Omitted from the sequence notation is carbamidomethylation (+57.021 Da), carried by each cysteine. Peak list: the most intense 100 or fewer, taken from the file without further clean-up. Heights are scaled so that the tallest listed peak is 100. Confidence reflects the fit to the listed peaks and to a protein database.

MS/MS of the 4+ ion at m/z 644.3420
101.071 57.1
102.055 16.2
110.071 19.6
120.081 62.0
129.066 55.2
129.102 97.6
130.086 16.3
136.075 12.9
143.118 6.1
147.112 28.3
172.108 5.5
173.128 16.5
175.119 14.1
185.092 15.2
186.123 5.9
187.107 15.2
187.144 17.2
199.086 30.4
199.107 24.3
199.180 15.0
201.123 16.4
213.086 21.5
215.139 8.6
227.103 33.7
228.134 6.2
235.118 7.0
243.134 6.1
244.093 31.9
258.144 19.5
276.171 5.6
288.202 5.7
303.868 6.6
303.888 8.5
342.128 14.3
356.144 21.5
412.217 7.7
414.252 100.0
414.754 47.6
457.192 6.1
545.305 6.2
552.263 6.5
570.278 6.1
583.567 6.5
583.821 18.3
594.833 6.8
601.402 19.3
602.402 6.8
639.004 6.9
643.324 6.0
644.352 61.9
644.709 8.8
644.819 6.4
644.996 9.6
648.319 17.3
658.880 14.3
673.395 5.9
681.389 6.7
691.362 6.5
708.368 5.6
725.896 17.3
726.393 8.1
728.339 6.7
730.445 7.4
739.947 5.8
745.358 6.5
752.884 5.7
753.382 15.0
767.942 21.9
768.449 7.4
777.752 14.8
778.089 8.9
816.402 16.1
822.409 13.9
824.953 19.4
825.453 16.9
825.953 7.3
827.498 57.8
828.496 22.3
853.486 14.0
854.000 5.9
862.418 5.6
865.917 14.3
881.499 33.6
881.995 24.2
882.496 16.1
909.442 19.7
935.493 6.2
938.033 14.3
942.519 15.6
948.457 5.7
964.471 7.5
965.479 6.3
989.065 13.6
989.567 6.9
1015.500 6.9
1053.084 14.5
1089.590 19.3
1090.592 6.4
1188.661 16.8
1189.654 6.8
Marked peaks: a2 (101.071) | E immonium (102.055) | F immonium (120.081) | b2 (129.066) | y1-H2O (129.102) | y1-NH3 (130.086) | y1 (147.112) | int DP-CO (185.092) | int GK (186.123) | int TI-CO (187.144) | int PE-CO (199.107) | int DP (213.086) | int TI (215.139) | int PE (227.103) | int LN (228.134) | b3 (244.093) | int FK (276.171) | int DPE (342.128) | int PEE (356.144) | int PEGK (412.217) | y8 2+ (414.252) | y8 2+ isotope (414.754) | int PEET (457.192) | y10 2+ (545.305) | int PEETI (570.278) | y21 4+ (583.567) | y11 2+ (594.833) | y6 (601.402) | y6 isotope (602.402) | y12 2+ (658.880) | y7 (730.445) | y21 3+ (777.752) | y21 3+ isotope (778.089) | y15 2+ (824.953) | y15 2+ isotope (825.453) | y15 2+ 2nd isotope (825.953) | y8 (827.498) | y8 isotope (828.496) | b16-NH3 2+ (865.917) | y16 2+ (881.499) | y16 2+ isotope (881.995) | y16 2+ 2nd isotope (882.496) | y17 2+ (938.033) | y9 (942.519) | y19 2+ (1053.084) | y10 (1089.590) | y10 isotope (1090.592) | y11 (1188.661)
Candidate: GADPEETILNAFKVFDPEGKGVLK
Conf.: 0.99
PTMs: none
Protein match: Myosin regulatory light chain 2, ventricular/cardiac muscle isoform (MYL2, P10916)
Precursor neutral mass: 2573.339 Da
Residues whose order the peaks leave open: G1-A2, P4-E5, E6-T7, N10-F12, G19-L23

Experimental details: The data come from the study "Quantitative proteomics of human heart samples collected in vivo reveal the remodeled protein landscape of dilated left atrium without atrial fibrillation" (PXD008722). The sample was obtained from Homo sapiens. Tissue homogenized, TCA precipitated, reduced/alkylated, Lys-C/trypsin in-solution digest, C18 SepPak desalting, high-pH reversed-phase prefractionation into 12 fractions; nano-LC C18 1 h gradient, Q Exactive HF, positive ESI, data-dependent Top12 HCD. Sample details: material: right atrium biopsy; clinical group: mitral valve regurgitation; fraction: 5. Digested with trypsin. Ion dissociation was performed by HCD.